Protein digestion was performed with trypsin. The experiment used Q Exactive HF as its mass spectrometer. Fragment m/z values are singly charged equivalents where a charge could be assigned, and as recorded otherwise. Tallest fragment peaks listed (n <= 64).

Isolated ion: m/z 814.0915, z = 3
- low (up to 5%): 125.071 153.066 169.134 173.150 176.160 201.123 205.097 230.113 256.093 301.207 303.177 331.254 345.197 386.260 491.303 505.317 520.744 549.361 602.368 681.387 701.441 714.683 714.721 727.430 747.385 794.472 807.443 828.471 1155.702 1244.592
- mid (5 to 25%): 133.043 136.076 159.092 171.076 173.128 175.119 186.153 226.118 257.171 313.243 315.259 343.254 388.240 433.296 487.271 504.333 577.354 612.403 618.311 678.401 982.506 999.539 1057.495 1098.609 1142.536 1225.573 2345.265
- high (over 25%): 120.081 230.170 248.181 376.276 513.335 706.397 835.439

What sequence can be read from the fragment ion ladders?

The neutral mass is 2439.253 Da for the 3+ precursor at m/z 814.0915.

y ions read from the C-terminal end; the starting point is water plus a proton (19.018):
y1 376.276: +357.258 = K(+229.16)
y2 513.335: +137.059 = H
y3 612.403: +99.068 = V
y4 727.430: +115.027 = D
y5 828.471: +101.041 = T
y7 999.539: +171.068 = a gap (could be G + N, in either order)
y8 1098.609: +99.070 = V
Remaining mass between the last y ion and MH+: 1341.65 = an unresolved gap

b-ion ladder, read starting at the N-terminus, from a single proton (1.007):
b1 343.254: +342.247 = L/I with the terminal +229.16
b3 577.354: +234.100 = a gap (could be A + Y, or F + S, or H + P, in either order)
b4 706.397: +129.043 = E
b5 835.439: +129.042 = E
b6 982.506: +147.067 = F
b7 1142.536: +160.030 = C(+57.02)

Given the precursor mass, the b ion at 1142.536 and the y ion at 1098.609 break bonds that are 200.12 apart: a gap (could be L/I + S, or T + V, in either order)

The steps fix [+229.1629]-L[gap 234.100]EEFC[+57.0215][gap 200.12]V[gap 171.068]TDVHK[+229.1629], where a mass stands for residues that they leave open. L = Leu or Ile.

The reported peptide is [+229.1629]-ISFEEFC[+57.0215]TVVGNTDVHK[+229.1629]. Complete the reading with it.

SF accounts for the 234.100 gap (calc. 234.100).
TV accounts for the 200.12 gap (calc. 200.116).
GN accounts for the 171.068 gap (calc. 171.064).
Calculated mass 2439.251 Da; observed 2439.253 Da.

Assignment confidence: 0.99
What each peak is:
immonium F	120.08
immonium C(cam)	133.04
internal TV-CO	173.13
internal TV	201.12
intact tag	230.17
y2++	257.17
a1	315.26
b1	343.25
y1	376.28
y2	513.34
a3	549.36
b3	577.35
y3	612.40
a4	678.40
b4	706.40
y4	727.43
a5	807.44
y5	828.47
b5	835.44
b6	982.51
y7	999.54
y8	1098.61
b7	1142.54
b8-H2O	1225.57